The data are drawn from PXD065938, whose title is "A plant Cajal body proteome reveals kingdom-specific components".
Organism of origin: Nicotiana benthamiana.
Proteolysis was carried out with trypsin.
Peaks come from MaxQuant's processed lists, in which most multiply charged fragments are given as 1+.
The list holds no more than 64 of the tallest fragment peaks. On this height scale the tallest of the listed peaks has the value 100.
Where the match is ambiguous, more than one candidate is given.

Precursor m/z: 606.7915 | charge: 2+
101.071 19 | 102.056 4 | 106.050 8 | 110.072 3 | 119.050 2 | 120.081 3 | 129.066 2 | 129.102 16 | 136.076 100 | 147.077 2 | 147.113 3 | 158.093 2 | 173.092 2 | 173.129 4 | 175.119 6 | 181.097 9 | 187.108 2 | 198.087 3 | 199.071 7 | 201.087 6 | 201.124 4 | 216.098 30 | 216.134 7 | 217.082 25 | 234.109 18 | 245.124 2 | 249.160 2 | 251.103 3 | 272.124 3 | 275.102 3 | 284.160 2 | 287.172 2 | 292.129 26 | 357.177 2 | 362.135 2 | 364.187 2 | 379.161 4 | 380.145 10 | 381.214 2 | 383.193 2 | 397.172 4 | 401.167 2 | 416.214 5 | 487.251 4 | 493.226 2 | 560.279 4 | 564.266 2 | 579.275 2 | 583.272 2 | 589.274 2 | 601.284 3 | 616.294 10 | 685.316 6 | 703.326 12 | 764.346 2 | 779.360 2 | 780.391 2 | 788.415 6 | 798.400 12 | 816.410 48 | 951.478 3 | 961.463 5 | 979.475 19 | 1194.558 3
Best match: SKAEAESLYQS, high
PTMs: none
Chemical formula: C51H81N13O21
Share of listed intensity explained: 81%
Bond coverage: 9 of 10
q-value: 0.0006
From protein: Keratin, type II cytoskeletal 1 (KRT1, P04264)
Peptide ends: one end was not made by the enzyme
Residues the ladder does not order: S1-K2
Fragment ions:
106.05,y1
234.11,y2
397.17,y3
216.13,b2
287.17,b3
416.21,b4
487.25,b5
616.29,b6
703.33,b7
816.41,b8
979.48,b9
216.10,y2-H2O
217.08,y2-NH3
379.16,y3-H2O
380.15,y3-NH3
493.23,y4-NH3
579.28,y5-H2O
779.36,y7-H2O
685.32,b7-H2O
798.40,b8-H2O
961.46,b9-H2O
788.42,a8
951.48,a9
173.09,internal AE-CO
173.13,internal SL-CO
201.09,internal AE
201.12,internal SL
272.12,internal AEA
292.13,internal YQ
364.19,internal SLY
401.17,internal AEAE
101.07,imm(Q)
102.06,imm(E)
136.08,imm(Y)